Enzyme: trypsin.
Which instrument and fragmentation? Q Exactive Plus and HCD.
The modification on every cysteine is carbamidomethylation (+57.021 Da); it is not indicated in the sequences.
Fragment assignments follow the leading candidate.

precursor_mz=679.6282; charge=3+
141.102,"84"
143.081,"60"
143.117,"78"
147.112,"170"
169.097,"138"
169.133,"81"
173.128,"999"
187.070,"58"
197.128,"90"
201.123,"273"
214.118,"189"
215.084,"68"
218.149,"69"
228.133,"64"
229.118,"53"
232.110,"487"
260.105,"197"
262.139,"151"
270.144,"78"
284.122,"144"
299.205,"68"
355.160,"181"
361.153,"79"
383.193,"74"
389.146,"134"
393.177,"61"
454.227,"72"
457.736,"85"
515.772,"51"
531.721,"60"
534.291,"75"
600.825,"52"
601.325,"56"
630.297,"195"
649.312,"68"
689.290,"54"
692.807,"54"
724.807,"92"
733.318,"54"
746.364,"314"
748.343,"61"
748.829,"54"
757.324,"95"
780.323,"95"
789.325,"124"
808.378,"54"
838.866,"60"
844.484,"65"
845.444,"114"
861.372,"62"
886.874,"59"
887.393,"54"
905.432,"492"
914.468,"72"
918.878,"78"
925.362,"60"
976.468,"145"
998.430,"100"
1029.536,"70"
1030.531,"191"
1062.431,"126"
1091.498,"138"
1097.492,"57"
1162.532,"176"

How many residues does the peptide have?
Its length is 17 residues.

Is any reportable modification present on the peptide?
Yes, as follows: oxidation on M12.

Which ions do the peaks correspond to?
147.112 (y1), 173.128 (a2), 201.123 (b2), 262.139 (y2), 361.153 (b3), 389.146 (CVE internal), 393.177 (y3), 531.721 (y8^2), 689.290 (y11^2), 692.807 (y12-CH4SO^2), 724.807 (y12^2), 733.318 (y6-CH4SO), 780.323 (y13-H2O^2), 789.325 (y13^2), 838.866 (y14^2), 861.372 (y7-CH4SO), 886.874 (y15-CH4SO^2), 918.878 (y15^2), 998.430 (y8-CH4SO), 1062.431 (y8)

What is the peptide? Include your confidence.
#1 TVCVEASEVHQM[+15.9949]EQMDK (probable, 95%)
Likely co-fragmented peptide: VPADAPAGEQEFK [z=2] - 197.128 (b2), 383.193 (b4), 454.227 (b5), 808.378 (b9), 905.432 (y8), 976.468 (y9), 1091.498 (y10), 1162.532 (y11)